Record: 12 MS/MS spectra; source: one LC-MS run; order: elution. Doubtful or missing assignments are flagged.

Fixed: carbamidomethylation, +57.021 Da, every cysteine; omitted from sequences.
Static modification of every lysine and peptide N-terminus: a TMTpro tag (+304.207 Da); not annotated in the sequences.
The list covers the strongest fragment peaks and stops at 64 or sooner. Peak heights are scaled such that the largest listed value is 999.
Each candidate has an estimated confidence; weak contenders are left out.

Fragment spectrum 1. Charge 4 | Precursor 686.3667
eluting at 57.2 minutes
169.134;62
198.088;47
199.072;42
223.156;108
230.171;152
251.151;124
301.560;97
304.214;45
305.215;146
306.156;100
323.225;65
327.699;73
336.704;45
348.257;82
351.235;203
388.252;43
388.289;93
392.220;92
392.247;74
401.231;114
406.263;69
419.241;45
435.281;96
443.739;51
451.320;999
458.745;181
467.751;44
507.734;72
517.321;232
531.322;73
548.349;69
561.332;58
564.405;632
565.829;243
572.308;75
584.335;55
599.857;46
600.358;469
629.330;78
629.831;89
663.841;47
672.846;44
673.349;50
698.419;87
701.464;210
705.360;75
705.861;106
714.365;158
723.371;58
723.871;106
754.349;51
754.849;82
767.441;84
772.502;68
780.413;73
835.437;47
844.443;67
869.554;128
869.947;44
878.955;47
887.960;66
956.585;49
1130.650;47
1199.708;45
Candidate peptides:
1. SRPSS[+79.9663]DLNNSTLQSPAHLK with an M+2 precursor | possible, 60%
2. SRPS[+79.9663]SDLNNSTLQSPAHLK with an M+2 precursor | unlikely, 35%
Measured neutral mass: 2741.438 Da (M+2 peak)
Fragment matches (best match):
  223.156 HL-CO internal
  251.151 HL internal
  305.215 intact tag
  306.156 PAH internal
  351.235 y(3)²⁺
  392.247 b(1)
  401.231 b(5)-H3PO4²⁺
  419.241 PAHL internal
  435.281 y(5)²⁺
  451.320 y(1)
  458.745 b(6)-H3PO4²⁺
  507.734 b(6)²⁺
  531.322 b(2)-NH3
  548.349 b(2)
  564.405 y(2)
  572.308 b(8)-H3PO4²⁺
  629.330 b(9)-H3PO4²⁺
  629.831 b(9)-H3PO4²⁺ isotope
  672.846 b(10)-H3PO4²⁺
  673.349 b(10)-H3PO4²⁺ isotope
  701.464 y(3)
  723.371 b(11)-H3PO4²⁺
  723.871 b(11)-H3PO4²⁺ isotope
  772.502 y(4)
  869.554 y(5)
  956.585 y(6)

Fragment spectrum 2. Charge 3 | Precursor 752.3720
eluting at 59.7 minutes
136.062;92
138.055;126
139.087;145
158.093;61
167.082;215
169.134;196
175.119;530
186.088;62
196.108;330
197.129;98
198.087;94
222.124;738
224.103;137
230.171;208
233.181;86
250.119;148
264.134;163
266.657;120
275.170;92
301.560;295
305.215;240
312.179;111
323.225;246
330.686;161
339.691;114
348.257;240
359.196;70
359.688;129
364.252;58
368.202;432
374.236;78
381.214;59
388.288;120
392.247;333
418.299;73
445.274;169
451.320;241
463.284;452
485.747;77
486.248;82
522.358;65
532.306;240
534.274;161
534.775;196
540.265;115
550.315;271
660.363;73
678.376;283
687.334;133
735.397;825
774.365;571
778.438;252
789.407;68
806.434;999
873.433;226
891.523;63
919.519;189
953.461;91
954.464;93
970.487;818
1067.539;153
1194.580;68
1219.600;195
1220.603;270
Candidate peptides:
1. SASQGALTS[+79.9663]PPVSFNNHR with an M+1 precursor | probable, 90%
2. SASQGALT[+79.9663]SPPVSFNNHR with an M+1 precursor | unlikely, 10%
Modified residues: phosphorylation on S9; Calculated mass: 2253.0864 Da; Measured neutral mass: 2254.094 Da (M+1 peak)
Fragment matches (best match):
  158.093 y(1)-NH3
  169.134 PV-CO internal
  175.119 y(1)
  186.088 QG internal
  197.129 PV internal
  305.215 intact tag
  312.179 y(2)
  364.252 a(1)
  381.214 PPVS internal
  392.247 b(1)
  445.274 b(2)-H2O
  463.284 b(2)
  485.747 y(8)²⁺
  486.248 y(8)²⁺ isotope
  532.306 b(3)-H2O
  534.274 y(9)²⁺
  534.775 y(9)²⁺ isotope
  540.265 y(4)
  550.315 b(3)
  660.363 b(4)-H2O
  678.376 b(4)
  687.334 y(5)
  735.397 b(5)
  774.365 y(6)
  778.438 a(6)
  789.407 b(6)-NH3
  806.434 b(6)
  873.433 y(7)
  891.523 a(7)
  919.519 b(7)
  953.461 y(8)-NH3
  954.464 y(8)-NH3 isotope
  970.487 y(8)
  1067.539 y(9)

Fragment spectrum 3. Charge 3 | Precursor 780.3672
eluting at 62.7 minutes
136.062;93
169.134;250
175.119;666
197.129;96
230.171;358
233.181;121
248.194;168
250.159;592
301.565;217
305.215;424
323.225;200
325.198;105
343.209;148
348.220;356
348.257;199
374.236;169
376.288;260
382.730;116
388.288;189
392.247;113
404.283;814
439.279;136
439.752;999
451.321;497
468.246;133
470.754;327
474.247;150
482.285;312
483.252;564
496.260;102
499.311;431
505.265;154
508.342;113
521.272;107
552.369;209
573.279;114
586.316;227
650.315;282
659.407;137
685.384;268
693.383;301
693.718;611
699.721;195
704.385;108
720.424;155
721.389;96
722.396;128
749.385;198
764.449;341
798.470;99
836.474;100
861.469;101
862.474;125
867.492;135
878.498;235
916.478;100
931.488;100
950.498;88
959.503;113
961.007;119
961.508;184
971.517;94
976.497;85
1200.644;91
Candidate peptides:
1. S[+79.9663]M[+15.9949]EVLSVTDGGS[+79.9663]PVPARR with an M+1 precursor | possible, 60%
Measured neutral mass: 2338.080 Da (M+1 peak)
Fragment matches:
  175.119 y(1)
  250.159 y(4)²⁺
  305.215 intact tag
  325.198 PAR internal
  348.220 y(6)²⁺
  382.730 y(7)-H3PO4²⁺
  439.752 y(9)-H3PO4²⁺
  482.285 y(4)-NH3
  499.311 y(4)
  521.272 b(2)-H3PO4
  650.315 b(3)-H3PO4
  749.385 b(4)-H3PO4
  764.449 y(7)-H3PO4
  862.474 b(5)-H3PO4
  878.498 y(9)-H3PO4

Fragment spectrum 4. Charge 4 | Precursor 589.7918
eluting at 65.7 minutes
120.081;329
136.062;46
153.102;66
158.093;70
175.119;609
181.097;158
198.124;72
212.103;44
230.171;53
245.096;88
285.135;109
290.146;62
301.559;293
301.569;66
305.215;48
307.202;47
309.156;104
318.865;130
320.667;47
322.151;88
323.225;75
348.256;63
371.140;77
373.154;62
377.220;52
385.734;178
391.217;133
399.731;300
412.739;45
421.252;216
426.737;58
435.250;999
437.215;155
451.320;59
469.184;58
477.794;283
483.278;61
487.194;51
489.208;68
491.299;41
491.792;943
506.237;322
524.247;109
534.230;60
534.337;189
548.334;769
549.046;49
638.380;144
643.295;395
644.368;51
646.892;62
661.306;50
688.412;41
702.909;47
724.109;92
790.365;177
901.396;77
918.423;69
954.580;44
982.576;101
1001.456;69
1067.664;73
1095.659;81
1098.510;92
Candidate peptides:
1. REAHAILPM[+15.9949]QFHS[+79.9663]FDR with an M+1 precursor | confident, 99%
Modified residues: oxidation on M9 and phosphorylation on S13; Calculated mass: 2354.1316 Da; Measured neutral mass: 2355.138 Da (M+1 peak)
Fragment matches:
  120.081 immonium F
  158.093 y(1)-NH3
  175.119 y(1)
  245.096 PM[+15.9949] internal
  285.135 FH internal
  290.146 y(2)
  305.215 intact tag
  322.151 y(5)-H3PO4²⁺
  371.140 y(5)²⁺
  373.154 PM[+15.9949]Q internal
  391.217 b(4)-NH3²⁺
  399.731 b(4)²⁺
  426.737 b(5)-NH3²⁺
  435.250 b(5)²⁺
  437.215 y(3)
  483.278 b(6)-NH3²⁺
  491.792 b(6)²⁺
  506.237 y(4)-H3PO4
  548.334 b(7)²⁺
  643.295 y(5)-H3PO4
  644.368 b(3)-NH3
  790.365 y(6)-H3PO4
  918.423 y(7)-H3PO4
  954.580 a(6)
  982.576 b(6)
  1067.664 a(7)
  1095.659 b(7)

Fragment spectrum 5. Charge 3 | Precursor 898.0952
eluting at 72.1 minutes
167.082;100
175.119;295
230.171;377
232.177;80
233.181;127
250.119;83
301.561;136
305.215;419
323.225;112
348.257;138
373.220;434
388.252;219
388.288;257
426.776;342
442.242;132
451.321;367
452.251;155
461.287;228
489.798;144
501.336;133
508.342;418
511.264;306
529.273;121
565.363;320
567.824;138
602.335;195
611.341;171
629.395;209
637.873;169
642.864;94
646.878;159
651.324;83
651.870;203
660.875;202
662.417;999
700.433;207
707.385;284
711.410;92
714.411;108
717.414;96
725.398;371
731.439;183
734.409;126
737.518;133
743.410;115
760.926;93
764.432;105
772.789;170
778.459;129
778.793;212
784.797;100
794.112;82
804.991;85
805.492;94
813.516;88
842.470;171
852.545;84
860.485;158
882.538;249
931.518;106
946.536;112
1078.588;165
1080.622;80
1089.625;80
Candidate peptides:
1. KDS[+79.9663]GSSS[+79.9663]VFAES[+79.9663]PGGK | unlikely, 20%
2. KDS[+79.9663]GSS[+79.9663]SVFAES[+79.9663]PGGK | unlikely, 15%
3. KDS[+79.9663]GS[+79.9663]SSVFAES[+79.9663]PGGK | unlikely, 10%
Measured neutral mass: 2691.264 Da
Fragment matches (best match):
  305.215 intact tag
  426.776 b(2)²⁺
  451.321 y(1)
  461.287 b(3)-H3PO4²⁺
  489.798 b(4)-H3PO4²⁺
  508.342 y(2)
  565.363 y(3)
  662.417 y(4)
  731.439 y(5)-H3PO4
  737.518 b(1)
  852.545 b(2)
  860.485 y(6)-H3PO4
  931.518 y(7)-H3PO4
  1078.588 y(8)-H3PO4

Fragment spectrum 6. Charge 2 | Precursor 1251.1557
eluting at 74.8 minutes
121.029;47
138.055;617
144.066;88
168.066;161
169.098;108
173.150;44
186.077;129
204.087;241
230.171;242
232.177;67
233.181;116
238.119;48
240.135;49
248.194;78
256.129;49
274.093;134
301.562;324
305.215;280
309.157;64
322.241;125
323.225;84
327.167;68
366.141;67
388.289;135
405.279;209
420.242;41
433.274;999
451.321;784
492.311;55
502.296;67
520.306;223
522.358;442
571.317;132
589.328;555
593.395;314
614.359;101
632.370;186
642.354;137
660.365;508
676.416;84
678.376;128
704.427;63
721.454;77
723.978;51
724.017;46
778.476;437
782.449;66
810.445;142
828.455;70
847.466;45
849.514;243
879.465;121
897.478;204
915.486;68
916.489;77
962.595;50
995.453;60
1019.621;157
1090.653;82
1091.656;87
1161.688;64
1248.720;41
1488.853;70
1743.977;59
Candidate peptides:
1. QSSAPAS[+79.9663]PAASAAGLAGQAAK with an M+1 precursor | possible, 60%
2. QSS[+79.9663]APASPAASAAGLAGQAAK with an M+1 precursor | possible, 40%
Measured neutral mass: 2500.297 Da (M+1 peak)
Fragment matches (best match):
  169.098 AP internal
  238.119 SAP-H2O internal
  240.135 APA internal
  256.129 SAP internal
  305.215 intact tag
  327.167 SAPA internal
  405.279 a(1)
  433.274 b(1)
  451.321 y(1)
  492.311 a(2)
  502.296 b(2)-H2O
  520.306 b(2)
  522.358 y(2)
  589.328 b(3)-H2O
  593.395 y(3)
  660.365 b(4)-H2O
  678.376 b(4)
  704.427 y(4)-NH3
  721.454 y(4)
  778.476 y(5)
  828.455 b(6)-H2O
  849.514 y(6)
  915.486 b(7)-H3PO4
  916.489 b(7)-H3PO4 isotope
  962.595 y(7)
  995.453 b(7)-H2O
  1019.621 y(8)
  1090.653 y(9)
  1091.656 y(9) isotope
  1161.688 y(10)
  1248.720 y(11)

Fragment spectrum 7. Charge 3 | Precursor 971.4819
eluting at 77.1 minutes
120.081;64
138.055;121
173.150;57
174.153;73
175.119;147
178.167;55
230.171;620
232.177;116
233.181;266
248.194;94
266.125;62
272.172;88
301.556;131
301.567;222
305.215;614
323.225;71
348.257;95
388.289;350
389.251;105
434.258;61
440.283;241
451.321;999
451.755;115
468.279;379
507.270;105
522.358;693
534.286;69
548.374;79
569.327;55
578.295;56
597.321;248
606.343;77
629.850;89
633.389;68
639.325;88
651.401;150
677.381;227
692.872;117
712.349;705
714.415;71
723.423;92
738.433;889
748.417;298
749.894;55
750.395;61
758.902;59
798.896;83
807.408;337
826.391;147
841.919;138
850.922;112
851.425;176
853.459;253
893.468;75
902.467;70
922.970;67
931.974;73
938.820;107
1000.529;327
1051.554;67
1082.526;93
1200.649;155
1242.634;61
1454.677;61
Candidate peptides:
1. YEDNKGS[+79.9663]NDSIFDSEAK with an M+1 precursor | confident, 99%
Modified residues: phosphorylation on S7; Calculated mass: 2910.4106 Da; Measured neutral mass: 2911.424 Da (M+1 peak)
Fragment matches:
  120.081 immonium F
  305.215 intact tag
  440.283 a(1)
  451.321 y(1)
  468.279 b(1)
  522.358 y(2)
  569.327 a(2)
  597.321 b(2)
  629.850 b(5)²⁺
  633.389 y(3)-H2O
  651.401 y(3)
  692.872 b(7)-H3PO4²⁺
  712.349 b(3)
  738.433 y(4)
  749.894 b(8)-H3PO4²⁺
  750.395 b(8)-H3PO4²⁺ isotope
  807.408 b(9)-H3PO4²⁺
  826.391 b(4)
  850.922 b(10)-H3PO4²⁺
  851.425 b(10)-H3PO4²⁺ isotope
  853.459 y(5)
  1000.529 y(6)
  1051.554 y(14)-H3PO4²⁺
  1200.649 y(8)

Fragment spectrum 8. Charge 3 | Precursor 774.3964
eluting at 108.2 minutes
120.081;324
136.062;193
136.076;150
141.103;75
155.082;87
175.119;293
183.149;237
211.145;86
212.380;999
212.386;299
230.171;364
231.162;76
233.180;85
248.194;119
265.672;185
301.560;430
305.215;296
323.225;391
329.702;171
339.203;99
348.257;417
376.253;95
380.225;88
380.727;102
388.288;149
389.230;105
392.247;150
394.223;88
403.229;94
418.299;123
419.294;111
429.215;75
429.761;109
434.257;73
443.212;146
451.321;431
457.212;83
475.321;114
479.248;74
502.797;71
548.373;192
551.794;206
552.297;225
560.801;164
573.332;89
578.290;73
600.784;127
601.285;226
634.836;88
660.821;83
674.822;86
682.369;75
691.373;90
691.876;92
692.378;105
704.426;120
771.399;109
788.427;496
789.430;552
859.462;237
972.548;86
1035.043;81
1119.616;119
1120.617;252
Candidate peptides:
1. RS[+79.9663]QEVTDFLAPLQTSSR with an M+2 precursor | confident, 99%
Modified residues: phosphorylation on S2; Calculated mass: 2318.1592 Da; Measured neutral mass: 2320.167 Da (M+2 peak)
Fragment matches:
  120.081 immonium F
  175.119 y(1)
  231.162 b(1)²⁺
  265.672 b(2)-H3PO4²⁺
  305.215 intact tag
  329.702 b(3)-H3PO4²⁺
  339.203 PLQ internal
  394.223 b(4)-H3PO4²⁺
  443.212 b(4)²⁺
  551.794 b(7)-H3PO4²⁺
  552.297 b(7)-H3PO4²⁺ isotope
  578.290 y(5)
  600.784 b(7)²⁺
  601.285 b(7)²⁺ isotope
  691.373 y(6)
  692.378 y(6) isotope
  771.399 y(7)-NH3
  788.427 y(7)
  789.430 y(7) isotope
  859.462 y(8)
  972.548 y(9)
  1119.616 y(10)
  1120.617 y(10) isotope

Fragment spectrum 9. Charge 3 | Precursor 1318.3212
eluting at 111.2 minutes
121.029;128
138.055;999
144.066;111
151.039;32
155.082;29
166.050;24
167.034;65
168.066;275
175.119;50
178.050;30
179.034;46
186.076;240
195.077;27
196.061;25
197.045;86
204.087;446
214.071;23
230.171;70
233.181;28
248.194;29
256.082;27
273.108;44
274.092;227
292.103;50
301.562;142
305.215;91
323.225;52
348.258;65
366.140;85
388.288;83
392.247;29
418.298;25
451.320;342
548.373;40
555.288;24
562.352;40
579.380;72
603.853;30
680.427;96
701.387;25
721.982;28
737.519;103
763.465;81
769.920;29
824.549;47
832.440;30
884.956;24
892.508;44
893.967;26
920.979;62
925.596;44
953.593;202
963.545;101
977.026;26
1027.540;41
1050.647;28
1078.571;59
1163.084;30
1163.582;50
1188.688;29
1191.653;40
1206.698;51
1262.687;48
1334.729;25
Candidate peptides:
1. KSEPSS[+79.9663]PDHGSSAIEQDLAALDAEM[+15.9949]TQK with an M+2 precursor | likely, 65%
2. KSEPS[+79.9663]SPDHGSSAIEQDLAALDAEM[+15.9949]TQK with an M+2 precursor | unlikely, 15%
Measured neutral mass: 3951.942 Da (M+2 peak)
Fragment matches (best match):
  305.215 intact tag
  451.320 y(1)
  562.352 y(2)-NH3
  579.380 y(2)
  603.853 b(6)-H3PO4²⁺
  680.427 y(3)
  737.519 b(1)
  763.465 y(4)-CH4SO
  824.549 b(2)
  892.508 y(5)-CH4SO
  893.967 b(12)-H3PO4²⁺
  925.596 a(3)
  953.593 b(3)
  963.545 y(6)-CH4SO
  1027.540 y(6)
  1050.647 b(4)
  1078.571 y(7)-CH4SO
  1191.653 y(8)-CH4SO
  1206.698 b(6)-H3PO4
  1262.687 y(9)-CH4SO

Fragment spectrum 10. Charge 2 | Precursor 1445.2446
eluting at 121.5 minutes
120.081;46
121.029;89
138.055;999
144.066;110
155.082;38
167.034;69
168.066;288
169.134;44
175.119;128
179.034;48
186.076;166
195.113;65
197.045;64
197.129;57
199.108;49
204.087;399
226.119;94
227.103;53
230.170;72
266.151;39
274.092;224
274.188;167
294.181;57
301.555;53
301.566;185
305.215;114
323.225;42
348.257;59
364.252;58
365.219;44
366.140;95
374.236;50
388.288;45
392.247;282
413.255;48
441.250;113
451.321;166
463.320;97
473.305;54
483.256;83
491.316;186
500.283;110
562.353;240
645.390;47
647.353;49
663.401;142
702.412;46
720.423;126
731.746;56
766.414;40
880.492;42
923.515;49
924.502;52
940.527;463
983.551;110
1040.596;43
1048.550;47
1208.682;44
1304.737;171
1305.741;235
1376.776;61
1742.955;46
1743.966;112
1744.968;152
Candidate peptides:
1. SVATGPM[+15.9949]T[+79.9663]PQAAAPPAVPPVFPEVR with an M+2 precursor | confident, 98%
Modified residues: oxidation on M7 and phosphorylation on T8; Calculated mass: 2886.4676 Da; Measured neutral mass: 2888.475 Da (M+2 peak)
Fragment matches:
  120.081 immonium F
  175.119 y(1)
  266.151 APP internal
  274.188 y(2)
  294.181 VPP internal
  305.215 intact tag
  364.252 a(1)
  365.219 PPAV internal
  392.247 b(1)
  441.250 PPVF internal
  463.320 a(2)
  473.305 b(2)-H2O
  483.256 y(4)-NH3
  491.316 b(2)
  500.283 y(4)
  562.353 b(3)
  645.390 b(4)-H2O
  647.353 y(5)
  663.401 b(4)
  702.412 b(5)-H2O
  720.423 b(5)
  940.527 y(8)
  1304.737 y(12)
  1305.741 y(12) isotope
  1742.955 y(17)
  1743.966 y(17) isotope
  1744.968 y(17) 2nd isotope

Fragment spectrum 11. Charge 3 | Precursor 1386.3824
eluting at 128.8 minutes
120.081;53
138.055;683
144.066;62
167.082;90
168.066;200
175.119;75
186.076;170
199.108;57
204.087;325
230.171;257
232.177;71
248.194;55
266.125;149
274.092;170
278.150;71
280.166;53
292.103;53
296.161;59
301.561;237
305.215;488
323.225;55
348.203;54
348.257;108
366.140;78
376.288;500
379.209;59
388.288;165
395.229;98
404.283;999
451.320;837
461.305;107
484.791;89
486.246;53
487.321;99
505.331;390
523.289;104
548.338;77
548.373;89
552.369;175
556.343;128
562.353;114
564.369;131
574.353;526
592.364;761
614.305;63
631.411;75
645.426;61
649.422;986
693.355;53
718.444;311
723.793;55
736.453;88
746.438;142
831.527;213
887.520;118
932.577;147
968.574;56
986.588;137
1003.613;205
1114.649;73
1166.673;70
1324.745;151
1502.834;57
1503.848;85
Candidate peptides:
1. VTSPPTVQSTISSS[+79.9663]PIHQLSSTIGTYATLS[+79.9663]PTK with an M+2 precursor | unlikely, 30%
2. VTSPPTVQSTISSSPIHQLS[+79.9663]STIGTYATLS[+79.9663]PTK with an M+2 precursor | unlikely, 15%
3. VTSPPTVQSTISSSPIHQLSS[+79.9663]TIGTYATLS[+79.9663]PTK with an M+2 precursor | unlikely, 10%
4. VTSPPTVQS[+79.9663]TISSSPIHQLSSTIGTYATLS[+79.9663]PTK with an M+2 precursor | unlikely, 10%
Measured neutral mass: 4156.125 Da (M+2 peak)
Fragment matches (best match):
  199.108 PT internal
  266.125 HQ internal
  278.150 PPT-H2O internal
  296.161 PPT internal
  305.215 intact tag
  348.203 PIH internal
  376.288 a(1)
  379.209 IHQ internal
  395.229 PPTV internal
  404.283 b(1)
  451.320 y(1)
  487.321 b(2)-H2O
  505.331 b(2)
  523.289 PPTVQ internal
  552.369 y(2)
  564.369 a(3)
  574.353 b(3)-H2O
  592.364 b(3)
  631.411 y(3)-H2O
  649.422 y(3)
  718.444 y(4)-H3PO4
  831.527 y(5)-H3PO4
  887.520 b(6)
  932.577 y(6)-H3PO4
  968.574 b(7)-H2O
  986.588 b(7)
  1003.613 y(7)-H3PO4
  1114.649 b(8)
  1166.673 y(8)-H3PO4
  1324.745 y(10)-H3PO4
  1502.834 b(12)
  1503.848 b(12) isotope

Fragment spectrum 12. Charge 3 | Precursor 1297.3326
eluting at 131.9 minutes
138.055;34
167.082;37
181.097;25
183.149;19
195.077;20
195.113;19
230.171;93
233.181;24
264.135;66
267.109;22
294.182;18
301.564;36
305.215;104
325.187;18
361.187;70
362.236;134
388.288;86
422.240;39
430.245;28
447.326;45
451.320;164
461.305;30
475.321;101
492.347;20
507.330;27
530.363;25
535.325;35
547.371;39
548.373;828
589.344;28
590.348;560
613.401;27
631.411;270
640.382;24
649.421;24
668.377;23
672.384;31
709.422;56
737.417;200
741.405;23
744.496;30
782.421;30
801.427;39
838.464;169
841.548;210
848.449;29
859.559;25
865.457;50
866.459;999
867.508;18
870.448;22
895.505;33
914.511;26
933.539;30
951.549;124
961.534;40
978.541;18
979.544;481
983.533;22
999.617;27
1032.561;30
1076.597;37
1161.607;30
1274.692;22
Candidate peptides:
1. GLDFEIPPPS[+79.9663]PPLNLHELSGPAEGT[+79.9663]PLTPK with an M+1 precursor | unlikely, 35%
2. GLDFEIPPPS[+79.9663]PPLNLHELSGPAEGTPLT[+79.9663]PK with an M+1 precursor | unlikely, 30%
3. GLDFEIPPPSPPLNLHELS[+79.9663]GPAEGT[+79.9663]PLTPK with an M+1 precursor | unlikely, 10%
4. GLDFEIPPPSPPLNLHELS[+79.9663]GPAEGTPLT[+79.9663]PK with an M+1 precursor | unlikely, 10%
Measured neutral mass: 3888.976 Da (M+1 peak)
Fragment matches (best match):
  195.113 PP internal
  267.109 HE internal
  305.215 intact tag
  325.187 PLN internal
  362.236 b(1)
  422.240 PPLN internal
  447.326 a(2)
  451.320 y(1)
  475.321 b(2)
  530.363 y(2)-H2O
  535.325 PPLNL internal
  548.373 y(2)
  590.348 b(3)
  631.411 y(3)-H2O
  649.421 y(3)
  672.384 PPLNLH internal
  709.422 a(4)
  737.417 b(4)
  744.496 y(4)-H2O
  838.464 a(5)
  841.548 y(5)-H2O
  848.449 b(5)-H2O
  859.559 y(5)
  866.459 b(5)
  951.549 a(6)
  961.534 b(6)-H2O
  979.544 b(6)
  999.617 y(7)-H3PO4
  1076.597 b(7)

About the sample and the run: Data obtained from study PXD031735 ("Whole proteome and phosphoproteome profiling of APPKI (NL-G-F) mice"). The sample originates from Mus musculus. Proteolysis was carried out with trypsin. Setup: Q Exactive HF, HCD.